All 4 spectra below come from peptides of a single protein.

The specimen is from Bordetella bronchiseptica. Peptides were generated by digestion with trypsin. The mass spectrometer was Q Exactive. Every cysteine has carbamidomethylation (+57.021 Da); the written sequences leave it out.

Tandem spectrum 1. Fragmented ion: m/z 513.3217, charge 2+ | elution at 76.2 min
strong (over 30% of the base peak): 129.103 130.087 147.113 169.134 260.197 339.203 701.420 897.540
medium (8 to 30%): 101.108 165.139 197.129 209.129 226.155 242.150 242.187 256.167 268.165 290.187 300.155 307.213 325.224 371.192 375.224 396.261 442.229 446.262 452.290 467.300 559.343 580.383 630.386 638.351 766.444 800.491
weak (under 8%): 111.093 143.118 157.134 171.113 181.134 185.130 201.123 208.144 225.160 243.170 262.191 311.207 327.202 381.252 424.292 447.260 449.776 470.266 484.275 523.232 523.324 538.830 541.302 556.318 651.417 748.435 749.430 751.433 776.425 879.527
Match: KPVAALADLK (near certain)
What each peak is:
a1 101.11
y1-H2O 129.10
y1-NH3 130.09
int. VA-CO 143.12
y1 147.11
int. AL-CO 157.13
int. PV-CO 169.13
int. VA 171.11
int. AL 185.13
int. PV 197.13
b2-H2O 208.14
b2-NH3 209.13
b2 226.16
int. VAA 242.15
y2-H2O 242.19
y2-NH3 243.17
int. AAL 256.17
y2 260.20
int. PVA 268.17
int. LAD 300.16
b3-H2O 307.21
b3 325.22
int. AALA 327.20
int. PVAA 339.20
int. ALAD 371.19
y3 375.22
b4 396.26
y4 446.26
int. PVAAL 452.29
b5 467.30
int. PVAALA 523.32
y5 559.34
b6 580.38
y6 630.39
b7 651.42
y7 701.42
b8-H2O 748.44
b8 766.44
y8 800.49
b9 879.53
y9 897.54

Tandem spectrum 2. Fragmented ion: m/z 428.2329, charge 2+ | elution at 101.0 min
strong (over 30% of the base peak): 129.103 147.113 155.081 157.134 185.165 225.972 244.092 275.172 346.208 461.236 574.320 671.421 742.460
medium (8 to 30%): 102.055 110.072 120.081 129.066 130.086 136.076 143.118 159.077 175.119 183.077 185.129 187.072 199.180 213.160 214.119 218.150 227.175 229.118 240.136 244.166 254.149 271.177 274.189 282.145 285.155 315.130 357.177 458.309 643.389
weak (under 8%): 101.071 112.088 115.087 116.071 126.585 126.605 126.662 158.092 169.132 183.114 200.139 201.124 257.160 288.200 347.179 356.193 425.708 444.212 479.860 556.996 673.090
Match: [Gln->pyro-Glu]-QAVLDAGAK (near certain)
What each peak is:
imm Q 101.07
y1-H2O 129.10
y1-NH3 130.09
y1 147.11
a2 155.08
b2 183.08
y2-H2O 200.14
y2-NH3 201.12
y2 218.15
int. DAG 244.09
a3 254.15
y3-H2O 257.16
y3 275.17
b3 282.15
int. DAGA 315.13
y4 346.21
int. LDAG 357.18
y5-NH3 444.21
y5 461.24
y6 574.32

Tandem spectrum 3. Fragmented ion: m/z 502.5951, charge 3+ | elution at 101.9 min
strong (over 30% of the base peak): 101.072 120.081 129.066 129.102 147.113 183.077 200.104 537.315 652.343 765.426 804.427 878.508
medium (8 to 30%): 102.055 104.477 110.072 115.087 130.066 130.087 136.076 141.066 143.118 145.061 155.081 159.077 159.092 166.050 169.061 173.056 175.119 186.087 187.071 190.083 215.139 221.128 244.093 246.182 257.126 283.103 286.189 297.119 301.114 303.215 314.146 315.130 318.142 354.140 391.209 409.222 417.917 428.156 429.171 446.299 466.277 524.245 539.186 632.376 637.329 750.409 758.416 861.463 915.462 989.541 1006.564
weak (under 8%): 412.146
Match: AGADGQQLLDAYRK (near certain)
What each peak is:
a2 101.07
b2 129.07
y1-H2O 129.10
y1-NH3 130.09
imm Y 136.08
int. DG-CO 145.06
y1 147.11
int. AD-CO 159.08
int. DG 173.06
int. GQ 186.09
int. AD 187.07
b3 200.10
int. GAD 244.09
int. QQ 257.13
y2-NH3 286.19
b4-H2O 297.12
int. DGQ 301.11
y2 303.22
int. GQQ 314.15
b4 315.13
b5-H2O 354.14
int. AYR 391.21
int. DGQQ 429.17
y3 466.28
y4 537.32
y5 652.34
y6 765.43
y7 878.51
y8-NH3 989.54
y8 1006.56

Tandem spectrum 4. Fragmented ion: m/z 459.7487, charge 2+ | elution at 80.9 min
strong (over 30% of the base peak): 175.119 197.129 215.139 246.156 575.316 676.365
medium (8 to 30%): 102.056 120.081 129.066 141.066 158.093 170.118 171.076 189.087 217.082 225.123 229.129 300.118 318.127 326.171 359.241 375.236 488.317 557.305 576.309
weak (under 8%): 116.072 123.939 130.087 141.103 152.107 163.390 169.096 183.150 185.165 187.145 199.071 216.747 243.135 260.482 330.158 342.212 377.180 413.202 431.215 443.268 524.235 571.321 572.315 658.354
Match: ELTDTLAR (near certain)
What each peak is:
a1 102.06
y1-NH3 158.09
y1 175.12
int. TD-CO 189.09
int. TD-H2O 199.07
a2 215.14
int. TD 217.08
b2-H2O 225.12
y2-NH3 229.13
b2 243.14
y2 246.16
b3-H2O 326.17
y3-NH3 342.21
y3 359.24
int. LTDT 431.22
y5-H2O 557.31
y5 575.32
y6-H2O 658.35
y6 676.37

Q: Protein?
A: ABC transporter, substrate-binding protein, family 7 (L490_2798, A0ABR4RKG5).

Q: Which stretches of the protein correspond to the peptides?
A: KPVAALADLK (149-158), QAVLDAGAK (247-255), ELTDTLAR (270-277), AGADGQQLLDAYRK (308-321).

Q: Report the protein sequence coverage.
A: Residues covered: 41; residues in the protein: 321; coverage: 13%.